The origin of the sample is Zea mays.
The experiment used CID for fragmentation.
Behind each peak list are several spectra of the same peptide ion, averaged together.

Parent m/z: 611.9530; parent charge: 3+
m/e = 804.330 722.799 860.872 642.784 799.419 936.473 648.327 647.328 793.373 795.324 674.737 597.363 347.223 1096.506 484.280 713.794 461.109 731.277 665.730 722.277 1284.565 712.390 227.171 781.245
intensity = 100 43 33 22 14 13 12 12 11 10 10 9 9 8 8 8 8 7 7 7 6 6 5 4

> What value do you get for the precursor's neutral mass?
(m/z − 1.00728) × 3 = 1832.837 Da.

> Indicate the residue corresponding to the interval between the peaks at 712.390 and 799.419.
They sit 87.029 apart, and that matches serine (S) (residue mass 87.032).

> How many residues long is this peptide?
Residues: 15.

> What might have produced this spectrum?
ILYC[Carbamidomethyl]GMC[Carbamidomethyl]HSDLHSIK 99%

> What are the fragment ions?
347.223,y_3
484.280,y_4
597.363,y_5
712.390,y_6
799.419,y_7
936.473,y_8
1096.506,y_9
1284.565,y_11
642.784,y_11++
722.799,y_12++
804.330,y_13++
860.872,y_14++
227.171,b_2
713.794,y_12-H2O++
795.324,y_13-H2O++

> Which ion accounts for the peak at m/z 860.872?
Assignment for m/z 860.872: y_14++, i.e. the last 14 residues (LYCGMCHSDLHSIK), charge 2+.

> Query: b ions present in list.
b2.